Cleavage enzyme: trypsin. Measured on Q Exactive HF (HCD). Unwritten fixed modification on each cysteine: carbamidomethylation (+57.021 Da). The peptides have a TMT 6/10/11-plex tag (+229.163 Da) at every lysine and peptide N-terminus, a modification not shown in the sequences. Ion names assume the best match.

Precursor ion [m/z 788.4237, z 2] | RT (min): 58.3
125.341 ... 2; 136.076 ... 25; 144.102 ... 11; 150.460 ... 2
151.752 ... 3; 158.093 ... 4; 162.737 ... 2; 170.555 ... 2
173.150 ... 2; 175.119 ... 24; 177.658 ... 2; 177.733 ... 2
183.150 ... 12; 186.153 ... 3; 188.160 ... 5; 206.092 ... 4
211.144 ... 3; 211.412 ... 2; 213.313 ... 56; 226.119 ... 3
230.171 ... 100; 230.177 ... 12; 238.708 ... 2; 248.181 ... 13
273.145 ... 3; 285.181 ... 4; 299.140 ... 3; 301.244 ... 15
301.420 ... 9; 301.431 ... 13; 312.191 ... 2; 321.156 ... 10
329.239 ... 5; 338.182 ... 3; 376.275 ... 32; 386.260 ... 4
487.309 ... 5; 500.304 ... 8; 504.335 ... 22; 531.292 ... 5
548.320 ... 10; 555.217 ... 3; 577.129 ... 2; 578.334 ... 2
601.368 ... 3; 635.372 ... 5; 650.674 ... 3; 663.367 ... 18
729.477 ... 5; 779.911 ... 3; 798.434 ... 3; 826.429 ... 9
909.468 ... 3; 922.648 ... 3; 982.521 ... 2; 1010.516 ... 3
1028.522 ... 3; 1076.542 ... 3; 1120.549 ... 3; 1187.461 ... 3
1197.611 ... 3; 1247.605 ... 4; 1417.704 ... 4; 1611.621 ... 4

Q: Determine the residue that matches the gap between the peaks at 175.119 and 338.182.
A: Peak-to-peak difference 163.063; matches tyrosine (Y), residue mass 163.063.

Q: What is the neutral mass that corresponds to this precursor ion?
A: 1574.833 Da. Working: subtract the proton mass 1.00728 from the m/z, then multiply by 2.

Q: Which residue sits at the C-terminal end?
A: Arginine, written R.

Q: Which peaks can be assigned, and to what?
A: 136.08 is imm. Y | 158.09 is y1-NH3 | 175.12 is y1 | 230.17 is intact tag | 301.24 is a1 | 312.19 is internal-TPI | 321.16 is y2-NH3 | 329.24 is b1 | 338.18 is y2 | 386.26 is b2 | 500.30 is b3 | 531.29 is y4-NH3 | 548.32 is y4 | 635.37 is a4 | 663.37 is b4 | 779.91 is prec-NH3^2 | 798.43 is a5 | 826.43 is b5 | 909.47 is b6-H2O | 1010.52 is b7-H2O | 1028.52 is b7 | 1076.54 is y8 | 1247.61 is y10

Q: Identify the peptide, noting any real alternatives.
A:
1. VGNYYTTPIYR (prob. 99%)

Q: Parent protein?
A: Probable splicing factor YJU2B (Yju2b, Q9D516), residues 76 to 86.

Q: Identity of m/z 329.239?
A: The identity of the m/z 329.239 peak is b1: the first residue (V), charge 1+.

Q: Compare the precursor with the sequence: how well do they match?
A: Theory gives m/z 788.4221; the error is then +2.1 ppm.

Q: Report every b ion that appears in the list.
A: b1, b2, b3, b4, b5 and b7.